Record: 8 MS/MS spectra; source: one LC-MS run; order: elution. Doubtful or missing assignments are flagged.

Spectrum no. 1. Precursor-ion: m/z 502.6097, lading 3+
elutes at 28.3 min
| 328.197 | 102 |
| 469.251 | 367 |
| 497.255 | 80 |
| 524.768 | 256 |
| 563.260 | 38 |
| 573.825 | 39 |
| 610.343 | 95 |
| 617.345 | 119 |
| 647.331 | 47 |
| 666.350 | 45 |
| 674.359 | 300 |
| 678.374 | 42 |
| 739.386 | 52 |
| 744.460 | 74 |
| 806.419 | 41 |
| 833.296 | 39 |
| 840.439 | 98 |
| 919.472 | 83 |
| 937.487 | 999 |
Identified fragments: 469.251: y(7)(2+); 497.255: y(3); 524.768: y(8)-NH3(2+); 610.343: y(4); 647.331: y(10)(2+); 666.350: b(11)(2+); 739.386: y(5); 840.439: y(6); 919.472: y(7)-H2O; 937.487: y(7)
Matches:
1. VLDIQPTEIH[Carbamidomethyl]QR, 70%

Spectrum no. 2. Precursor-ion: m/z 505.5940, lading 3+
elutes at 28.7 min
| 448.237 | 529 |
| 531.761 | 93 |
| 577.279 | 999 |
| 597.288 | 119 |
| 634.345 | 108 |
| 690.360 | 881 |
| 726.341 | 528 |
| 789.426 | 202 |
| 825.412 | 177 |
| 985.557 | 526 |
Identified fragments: 448.237: y(3); 577.279: y(4); 634.345: y(11)-NH3(2+); 690.360: y(5); 726.341: b(7); 789.426: y(6); 825.412: b(8); 985.557: y(8)
Matches:
1. DDNGKPVVLEC[Carbamidomethyl]VR[Methyl], 35%

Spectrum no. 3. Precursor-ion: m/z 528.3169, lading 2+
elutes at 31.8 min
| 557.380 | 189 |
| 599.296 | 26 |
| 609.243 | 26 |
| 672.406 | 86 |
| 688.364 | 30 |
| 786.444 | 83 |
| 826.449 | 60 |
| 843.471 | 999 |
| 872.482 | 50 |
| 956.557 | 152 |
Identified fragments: 557.380: y(5); 672.406: y(6); 786.444: y(7); 826.449: y(8)-NH3; 843.471: y(8); 956.557: y(9)
Matches:
1. VLGNDGVLLR, 99%
Mods: none | Error: +5.4 ppm | Intensity explained: 92% | Order not shown by the fragments: G6-R10

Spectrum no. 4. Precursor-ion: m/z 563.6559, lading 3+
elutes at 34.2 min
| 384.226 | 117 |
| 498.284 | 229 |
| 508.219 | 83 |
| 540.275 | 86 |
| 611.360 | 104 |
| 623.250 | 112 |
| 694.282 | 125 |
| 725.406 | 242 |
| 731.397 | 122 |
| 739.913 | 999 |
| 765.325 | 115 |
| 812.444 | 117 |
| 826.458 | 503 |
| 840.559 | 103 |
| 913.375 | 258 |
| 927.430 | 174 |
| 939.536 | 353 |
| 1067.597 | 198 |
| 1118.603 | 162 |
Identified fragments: 498.284: y(4); 540.275: int PGSGLQ; 611.360: y(5); 725.406: y(6); 731.397: y(14)-NH3(2+); 739.913: y(14)(2+); 826.458: y(7); 939.536: y(8); 1067.597: y(9)
Matches:
1. PIPGSGLQLTNISHVR, 90%
Mods: none | Error: +5.3 ppm | Intensity explained: 68% | Order not shown by the fragments: P1-I2, P3-L7, S13-R16

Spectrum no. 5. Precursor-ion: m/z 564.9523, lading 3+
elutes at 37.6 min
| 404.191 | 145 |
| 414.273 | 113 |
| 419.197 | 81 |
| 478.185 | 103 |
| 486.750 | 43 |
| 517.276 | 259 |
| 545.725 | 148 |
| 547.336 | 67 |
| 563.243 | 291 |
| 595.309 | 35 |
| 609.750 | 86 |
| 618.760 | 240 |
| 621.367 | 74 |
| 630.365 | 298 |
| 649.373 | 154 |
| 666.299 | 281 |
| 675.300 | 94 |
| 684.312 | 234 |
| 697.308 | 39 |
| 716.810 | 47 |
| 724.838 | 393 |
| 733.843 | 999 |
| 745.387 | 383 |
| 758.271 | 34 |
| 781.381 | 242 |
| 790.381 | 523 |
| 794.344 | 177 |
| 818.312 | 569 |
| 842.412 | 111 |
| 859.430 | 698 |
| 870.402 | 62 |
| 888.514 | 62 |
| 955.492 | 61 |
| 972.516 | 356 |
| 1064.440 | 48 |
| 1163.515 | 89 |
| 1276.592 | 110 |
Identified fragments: 478.185: y(7)(2+); 563.243: y(9)(2+); 618.760: y(10)-H2O(2+); 675.300: y(11)-H2O(2+); 684.312: y(11)(2+); 724.838: y(12)-H2O(2+); 733.843: y(12)(2+); 781.381: y(13)-H2O(2+); 790.381: y(13)(2+); 818.312: y(6)
Matches:
1. ILVIEGLHPMFDER plus an aluminium ion in place of three protons (+23.958 Da), site not determined, 40%

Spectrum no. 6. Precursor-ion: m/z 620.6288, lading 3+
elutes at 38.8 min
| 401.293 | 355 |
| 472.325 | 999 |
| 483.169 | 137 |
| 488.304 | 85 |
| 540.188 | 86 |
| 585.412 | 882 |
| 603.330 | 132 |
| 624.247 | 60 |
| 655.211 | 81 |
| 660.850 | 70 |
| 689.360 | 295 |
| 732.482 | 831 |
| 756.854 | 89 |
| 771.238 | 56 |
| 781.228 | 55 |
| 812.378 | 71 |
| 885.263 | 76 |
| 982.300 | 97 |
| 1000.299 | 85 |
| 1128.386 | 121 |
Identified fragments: 401.293: y(3); 472.325: y(4); 483.169: b(4); 488.304: y(8)(2+); 540.188: b(5); 585.412: y(5); 603.330: y(10)(2+); 655.211: b(6); 660.850: y(11)(2+); 689.360: y(12)(2+); 732.482: y(6); 885.263: b(8); 982.300: b(9)-H2O; 1000.299: b(9); 1128.386: b(10)
Matches:
1. SLEEGDDDDKFLALLR + an aluminium ion in place of three protons (+23.958 Da) (site open), 90%

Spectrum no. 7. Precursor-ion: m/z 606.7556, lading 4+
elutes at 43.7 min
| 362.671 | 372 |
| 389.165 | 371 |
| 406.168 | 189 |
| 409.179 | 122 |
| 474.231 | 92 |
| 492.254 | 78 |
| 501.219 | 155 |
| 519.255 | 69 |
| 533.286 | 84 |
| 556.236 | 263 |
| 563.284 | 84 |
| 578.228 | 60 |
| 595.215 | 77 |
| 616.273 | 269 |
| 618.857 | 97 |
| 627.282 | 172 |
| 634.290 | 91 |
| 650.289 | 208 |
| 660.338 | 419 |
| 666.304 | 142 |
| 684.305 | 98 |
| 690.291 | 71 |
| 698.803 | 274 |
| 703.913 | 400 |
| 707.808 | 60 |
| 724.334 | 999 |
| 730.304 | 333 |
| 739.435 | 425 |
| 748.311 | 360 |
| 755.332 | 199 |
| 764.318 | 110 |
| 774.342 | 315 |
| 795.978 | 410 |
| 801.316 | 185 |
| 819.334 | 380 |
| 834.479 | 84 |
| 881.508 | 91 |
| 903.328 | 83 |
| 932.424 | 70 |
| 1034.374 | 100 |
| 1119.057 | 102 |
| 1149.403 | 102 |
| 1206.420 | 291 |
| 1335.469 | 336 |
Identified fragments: 362.671: y(6)(2+); 406.168: b(3); 409.179: y(3); 519.255: b(4); 556.236: y(4); 563.284: y(5)-CH4SO; 578.228: int PAFM[Oxidation]D; 627.282: y(5); 660.338: y(6)-CH4SO; 724.334: y(6); 903.328: b(7); 1034.374: b(8); 1149.403: b(9); 1206.420: b(10); 1335.469: b(11)-H2O
Matches:
1. QYNLDNMMDGFYIAPAFM[Oxidation]DK + an aluminium ion in place of three protons (+23.958 Da) (site open), 90%

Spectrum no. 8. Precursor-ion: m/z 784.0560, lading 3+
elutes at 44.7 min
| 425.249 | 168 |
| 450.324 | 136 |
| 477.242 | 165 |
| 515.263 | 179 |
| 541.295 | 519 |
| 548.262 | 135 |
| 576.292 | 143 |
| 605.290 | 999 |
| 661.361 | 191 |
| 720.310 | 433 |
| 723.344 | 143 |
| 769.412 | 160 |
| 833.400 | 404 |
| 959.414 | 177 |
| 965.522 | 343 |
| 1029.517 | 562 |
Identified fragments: 477.242: b(4); 515.263: y(8)(2+); 605.290: y(4); 661.361: b(6); 720.310: y(5); 833.400: y(6); 965.522: y(8)-CH4SO; 1029.517: y(8)
Matches:
1. ALYELAVFDPSDPVLDPM[Oxidation]WR, 50%
2. ALYELAVFDPSDPVLDPMW[Oxidation]R, 30%
3. ALYELAVFDPSDPVLDP[Oxidation]MWR, 10%
The site of the modification is ambiguous.
Taxon: Arabidopsis thaliana

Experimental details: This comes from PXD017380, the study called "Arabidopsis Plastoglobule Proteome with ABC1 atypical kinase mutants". The sample was sourced from Arabidopsis thaliana. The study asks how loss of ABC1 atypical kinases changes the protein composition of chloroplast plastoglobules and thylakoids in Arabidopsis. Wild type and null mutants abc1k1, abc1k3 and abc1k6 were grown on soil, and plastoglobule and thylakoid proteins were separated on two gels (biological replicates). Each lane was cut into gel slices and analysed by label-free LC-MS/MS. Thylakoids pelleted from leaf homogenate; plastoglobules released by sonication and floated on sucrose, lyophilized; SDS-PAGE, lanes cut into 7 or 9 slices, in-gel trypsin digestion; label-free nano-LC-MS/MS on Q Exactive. The sample: strain: Col-0; time: 2.5 weeks growth; medium: soil, 16 hour photoperiod. Proteolysis was carried out with trypsin. MS/MS acquired on Q Exactive.